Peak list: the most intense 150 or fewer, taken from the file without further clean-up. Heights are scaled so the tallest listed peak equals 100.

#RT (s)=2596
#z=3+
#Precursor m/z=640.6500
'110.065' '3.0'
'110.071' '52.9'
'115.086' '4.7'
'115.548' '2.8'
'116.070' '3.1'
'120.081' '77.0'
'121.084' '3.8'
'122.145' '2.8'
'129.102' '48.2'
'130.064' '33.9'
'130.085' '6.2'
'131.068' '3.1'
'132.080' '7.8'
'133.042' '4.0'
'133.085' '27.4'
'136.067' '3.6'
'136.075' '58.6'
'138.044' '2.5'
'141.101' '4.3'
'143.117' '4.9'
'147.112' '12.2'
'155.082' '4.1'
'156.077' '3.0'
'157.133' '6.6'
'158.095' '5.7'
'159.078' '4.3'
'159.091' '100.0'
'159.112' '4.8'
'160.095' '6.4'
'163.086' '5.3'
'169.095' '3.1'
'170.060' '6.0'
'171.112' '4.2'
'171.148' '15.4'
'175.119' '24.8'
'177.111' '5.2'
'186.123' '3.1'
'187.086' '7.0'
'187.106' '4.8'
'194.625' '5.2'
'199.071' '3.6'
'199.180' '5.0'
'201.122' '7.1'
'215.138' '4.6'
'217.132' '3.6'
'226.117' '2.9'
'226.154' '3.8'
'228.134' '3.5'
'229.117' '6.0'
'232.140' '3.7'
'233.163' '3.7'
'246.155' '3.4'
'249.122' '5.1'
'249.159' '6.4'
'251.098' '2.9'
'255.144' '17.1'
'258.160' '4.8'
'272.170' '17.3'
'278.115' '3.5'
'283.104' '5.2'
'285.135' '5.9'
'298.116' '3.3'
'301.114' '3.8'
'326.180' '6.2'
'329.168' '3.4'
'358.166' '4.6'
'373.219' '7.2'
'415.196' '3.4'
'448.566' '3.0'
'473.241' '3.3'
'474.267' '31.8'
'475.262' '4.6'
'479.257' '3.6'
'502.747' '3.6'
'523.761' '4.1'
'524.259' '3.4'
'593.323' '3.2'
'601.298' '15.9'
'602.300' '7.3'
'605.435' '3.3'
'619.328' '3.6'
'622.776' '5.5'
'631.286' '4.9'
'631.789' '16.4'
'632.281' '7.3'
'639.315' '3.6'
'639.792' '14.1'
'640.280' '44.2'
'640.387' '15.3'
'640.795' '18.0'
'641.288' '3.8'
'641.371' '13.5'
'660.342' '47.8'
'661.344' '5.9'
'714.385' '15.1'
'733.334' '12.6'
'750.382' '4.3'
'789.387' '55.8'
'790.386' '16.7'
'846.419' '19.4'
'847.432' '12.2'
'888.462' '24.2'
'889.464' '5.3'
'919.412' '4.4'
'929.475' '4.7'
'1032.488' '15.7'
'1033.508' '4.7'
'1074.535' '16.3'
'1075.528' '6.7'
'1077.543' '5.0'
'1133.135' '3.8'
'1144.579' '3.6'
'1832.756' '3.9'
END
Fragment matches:
y1 +R 175.119
y2 +P 272.170
y4 +TT 474.267
y5 +W 660.342
y6 +E 789.387
y7 +V 888.462
y8 +W 1074.535
b3 +FPK 373.219
b6 +DNM 733.334
b7 +L 846.419
b8 +W 1032.488
y1-17 158.095
y2-17 255.144
b6-18^2 358.166
b7-17^2 415.196
a2 217.132
int. VE-28 201.122
int. PK 226.154
int. VE 229.117
immonium F 120.081
immonium W 159.091
immonium F 13C 121.084
immonium W 13C 160.095
y5 13C 661.344
y6 13C 790.386
y7 13C 889.464
First choice: FPKDNMLWVEWTTPR
Est. probability: 90%
Elemental formula: C90H130N22O23S
Theoretical neutral mass: 1918.9400 Da
Matched intensity: 43%
Backbone bonds with an ion: 9 of 14
Species: Homo sapiens
Measured neutral mass: 1918.928 Da
Residues whose order the peaks leave open: F1-K3, D4-M6

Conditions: organism=Homo sapiens. Experimental condition: material: urine; clinical group: healthy; extract: protein fraction (ultrafiltration retentate, digested); fraction: fraction 7-9; method: LC-MS/MS, Q Exactive. Fragmentation by HCD.